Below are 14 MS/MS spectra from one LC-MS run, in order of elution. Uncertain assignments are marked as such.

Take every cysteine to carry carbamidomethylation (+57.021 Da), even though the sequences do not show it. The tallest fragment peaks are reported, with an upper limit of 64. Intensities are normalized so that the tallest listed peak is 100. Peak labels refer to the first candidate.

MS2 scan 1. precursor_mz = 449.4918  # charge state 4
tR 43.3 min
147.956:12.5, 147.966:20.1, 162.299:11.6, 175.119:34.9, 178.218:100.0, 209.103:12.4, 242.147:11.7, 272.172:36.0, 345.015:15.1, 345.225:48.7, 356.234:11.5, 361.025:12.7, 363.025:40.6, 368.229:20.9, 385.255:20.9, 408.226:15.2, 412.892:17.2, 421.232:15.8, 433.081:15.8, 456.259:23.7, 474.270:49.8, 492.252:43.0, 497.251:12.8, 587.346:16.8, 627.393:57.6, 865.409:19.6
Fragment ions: 175.119 [y1+ +R]; 345.225 [y3+ +AV]; 474.270 [y4+ +E]; 587.346 [y5+ +L]; 209.103 [b2+ +AH]; 865.409 [b7+]; 456.259 [y4-H2O+]
Top hit: AHERLEETK[GG]LEAVR
Confidence: 90%
Other possibilities: none in contention

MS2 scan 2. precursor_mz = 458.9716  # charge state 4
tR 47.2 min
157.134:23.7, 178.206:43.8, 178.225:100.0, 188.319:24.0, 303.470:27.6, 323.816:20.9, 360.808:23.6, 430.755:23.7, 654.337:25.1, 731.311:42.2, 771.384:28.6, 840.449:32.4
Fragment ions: 731.311 [y6+]; 771.384 [b6+]
Top hit: RK[GG]DAADFAICMHAGR
Confidence: 60%
Other possibilities: none in contention

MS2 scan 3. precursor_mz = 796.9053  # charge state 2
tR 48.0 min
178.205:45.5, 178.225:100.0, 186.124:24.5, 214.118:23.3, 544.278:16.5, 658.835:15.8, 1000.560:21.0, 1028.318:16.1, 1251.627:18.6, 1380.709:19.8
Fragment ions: 544.278 [y5+]; 1000.560 [y8+ +TK[GG]L]; 214.118 [b2+ +NV]; 186.124 [a2+]
Top hit: NVESYTK[GG]LGNPTR
Confidence: 90%
Other possibilities: none in contention

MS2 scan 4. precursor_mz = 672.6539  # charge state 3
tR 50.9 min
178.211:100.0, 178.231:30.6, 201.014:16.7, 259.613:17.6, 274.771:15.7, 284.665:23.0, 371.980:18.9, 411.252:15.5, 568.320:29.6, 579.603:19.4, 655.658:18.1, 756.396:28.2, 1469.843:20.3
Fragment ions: 568.320 [y5+]; 284.665 [y5++]; 756.396 [y7+ +ST]
Top hit: YSEEQK[GG]AYFSTPPAQR
Confidence: 60%
Other possibilities: none in contention

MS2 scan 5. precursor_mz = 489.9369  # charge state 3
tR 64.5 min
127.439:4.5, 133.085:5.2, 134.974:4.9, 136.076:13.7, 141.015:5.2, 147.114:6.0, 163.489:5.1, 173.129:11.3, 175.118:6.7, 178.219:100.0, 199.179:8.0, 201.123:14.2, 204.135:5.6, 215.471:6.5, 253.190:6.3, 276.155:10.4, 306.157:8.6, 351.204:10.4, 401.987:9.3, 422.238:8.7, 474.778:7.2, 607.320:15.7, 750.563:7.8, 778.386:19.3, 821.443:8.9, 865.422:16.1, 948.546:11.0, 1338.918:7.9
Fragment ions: 147.114 [y1+ +K]; 204.135 [y2+ +G]; 351.204 [y3+ +F]; 422.238 [y4+ +A]; 607.320 [y7+ +GAG]; 821.443 [y9+ +TL]; 201.123 [b2+ +LS]; 173.129 [a2+]
Top hit: LSFGK[GG]TLGAGAFGK
Confidence: 99%
Other possibilities: none in contention

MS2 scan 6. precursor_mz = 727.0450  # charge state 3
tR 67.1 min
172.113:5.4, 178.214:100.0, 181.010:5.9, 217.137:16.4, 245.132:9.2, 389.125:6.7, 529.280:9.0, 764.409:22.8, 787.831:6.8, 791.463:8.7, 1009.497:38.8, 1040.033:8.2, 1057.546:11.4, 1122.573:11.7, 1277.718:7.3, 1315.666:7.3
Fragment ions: 764.409 [y8+]; 1009.497 [y10+ +NM]; 1122.573 [y11+ +I]; 245.132 [b2+ +ML]; 1057.546 [b9+]; 529.280 [b9++]; 217.137 [a2+]
Top hit: MLAQK[GG]SGNIINMSSVASSVK
Confidence: 60%
Other possibilities: none in contention

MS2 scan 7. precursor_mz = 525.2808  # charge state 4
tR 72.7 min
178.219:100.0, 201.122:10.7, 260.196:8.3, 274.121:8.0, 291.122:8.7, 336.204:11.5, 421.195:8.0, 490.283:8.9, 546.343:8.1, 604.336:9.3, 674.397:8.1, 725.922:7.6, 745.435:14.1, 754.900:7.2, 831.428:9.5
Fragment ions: 260.196 [y2+ +IK]; 674.397 [y6+]; 745.435 [y7+ +A]; 490.283 [y9++ +PH]; 604.336 [y11++ +VE]; 274.121 [b2+ +LC]; 421.195 [b3+ +F]
Top hit: LCFLDK[GG]VEPHATIAEIK
Confidence: 90%
Other possibilities: none in contention

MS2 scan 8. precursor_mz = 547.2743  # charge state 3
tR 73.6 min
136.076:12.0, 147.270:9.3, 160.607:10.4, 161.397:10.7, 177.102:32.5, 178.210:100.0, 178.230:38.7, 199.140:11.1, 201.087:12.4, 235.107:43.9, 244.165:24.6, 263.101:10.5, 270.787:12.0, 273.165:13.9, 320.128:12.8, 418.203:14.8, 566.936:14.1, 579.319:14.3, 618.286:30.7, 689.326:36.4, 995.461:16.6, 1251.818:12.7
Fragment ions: 418.203 [y4+]; 618.286 [y6+ +AE]; 689.326 [y7+ +A]; 579.319 [y10++ +LLK[GG]]; 320.128 [b3+ +GFD]; 177.102 [a2+]; 136.076 [Imm-Y]
Top hit: GFDYLLK[GG]AAEAGDR
Confidence: 90%
Other possibilities: none in contention

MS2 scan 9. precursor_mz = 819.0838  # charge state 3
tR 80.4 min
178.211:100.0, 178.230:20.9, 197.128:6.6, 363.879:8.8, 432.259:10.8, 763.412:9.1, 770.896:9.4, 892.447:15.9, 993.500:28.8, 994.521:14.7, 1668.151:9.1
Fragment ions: 432.259 [y4+]; 763.412 [y7+ +SLM]; 892.447 [y8+ +E]; 993.500 [y9+ +T]
Top hit: TTK[GG]ESLAQTSSTITESLMGISR
Confidence: 60%
Other possibilities: none in contention

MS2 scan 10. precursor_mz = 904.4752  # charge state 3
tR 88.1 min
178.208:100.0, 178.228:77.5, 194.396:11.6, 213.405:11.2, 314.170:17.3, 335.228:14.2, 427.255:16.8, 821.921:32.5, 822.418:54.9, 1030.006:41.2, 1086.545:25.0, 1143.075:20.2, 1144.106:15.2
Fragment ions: 821.921 [y14++]; 1030.006 [y18++]; 1086.545 [y19++ +L]; 1143.075 [y20++ +L]; 314.170 [b3+ +ELA]; 427.255 [b4+ +I]; 822.418 [y14++ isotope]
Top hit: ELAILLGMLDPAEK[GG]DEKGMPVTAR
Confidence: 45%
Other possibilities: ELAILLGMLDPAEKDEK[GG]GMPVTAR 15%

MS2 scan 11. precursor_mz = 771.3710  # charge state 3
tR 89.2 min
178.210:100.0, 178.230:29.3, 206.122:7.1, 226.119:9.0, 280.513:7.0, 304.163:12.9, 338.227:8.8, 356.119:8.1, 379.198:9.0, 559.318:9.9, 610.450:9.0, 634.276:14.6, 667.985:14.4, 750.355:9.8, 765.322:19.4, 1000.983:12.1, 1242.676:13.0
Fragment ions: 304.163 [y2+ +ER]; 634.276 [y6+]; 765.322 [y7+ +M]; 1000.983 [y16++]
Top hit: [Gln->pyro-Glu]-QISPQEFIHELK[GG]MGSADER
Confidence: 90%
Other possibilities: none in contention

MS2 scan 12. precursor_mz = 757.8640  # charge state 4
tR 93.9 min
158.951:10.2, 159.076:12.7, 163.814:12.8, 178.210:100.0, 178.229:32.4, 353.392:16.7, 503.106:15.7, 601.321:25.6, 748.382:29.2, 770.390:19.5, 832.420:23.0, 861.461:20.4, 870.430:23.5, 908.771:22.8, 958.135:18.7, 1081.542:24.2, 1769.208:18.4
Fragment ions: 601.321 [y5+]; 748.382 [y6+ +F]; 861.461 [y7+ +L]; 870.430 [y21+++]; 159.076 [b2+ +SA]
Top hit: SAFNDWFSGHLNFQIEHHLFPTMPR
Confidence: 60%
Other possibilities: none in contention

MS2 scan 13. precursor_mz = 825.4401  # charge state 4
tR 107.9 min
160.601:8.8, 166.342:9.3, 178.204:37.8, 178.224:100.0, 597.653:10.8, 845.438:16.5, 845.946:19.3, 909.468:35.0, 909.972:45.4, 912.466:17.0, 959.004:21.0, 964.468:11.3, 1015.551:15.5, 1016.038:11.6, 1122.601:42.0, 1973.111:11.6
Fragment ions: 912.466 [y7+]; 1122.601 [y9+ +PL]; 845.438 [b17++]; 909.468 [b18++ +Q]; 959.004 [b19++ +V]; 1015.551 [b20++ +L]; 845.946 [b17++ isotope]; 909.972 [b18++ isotope]
Top hit: AVLTHSIQSAMHSIGGVQVLFPLFAQLDYR
Confidence: 60%
Other possibilities: none in contention

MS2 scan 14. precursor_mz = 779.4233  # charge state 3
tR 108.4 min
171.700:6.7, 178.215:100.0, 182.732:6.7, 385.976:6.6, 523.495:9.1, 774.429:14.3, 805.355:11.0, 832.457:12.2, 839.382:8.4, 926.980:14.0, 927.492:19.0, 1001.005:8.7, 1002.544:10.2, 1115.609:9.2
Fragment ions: 774.429 [y6+]; 1002.544 [y8+ +DL]; 1115.609 [y9+ +L]; 832.457 [b7+]
Top hit: RSVFQTINQFLDLTLFTHR
Confidence: 60%
Other possibilities: none in contention

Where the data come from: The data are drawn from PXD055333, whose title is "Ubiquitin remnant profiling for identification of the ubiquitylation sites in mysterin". The sample was prepared from Homo sapiens. Conditions of this sample: strain: HEK293T; material: cells; genotype: mysterin RING finger and RZ finger mutant (H4014N/H4509A) overexpression; extract: K-ε-GG ubiquitin remnant peptide enrichment. Proteins were proteolysed with trypsin. Acquired on Orbitrap Fusion Lumos with HCD.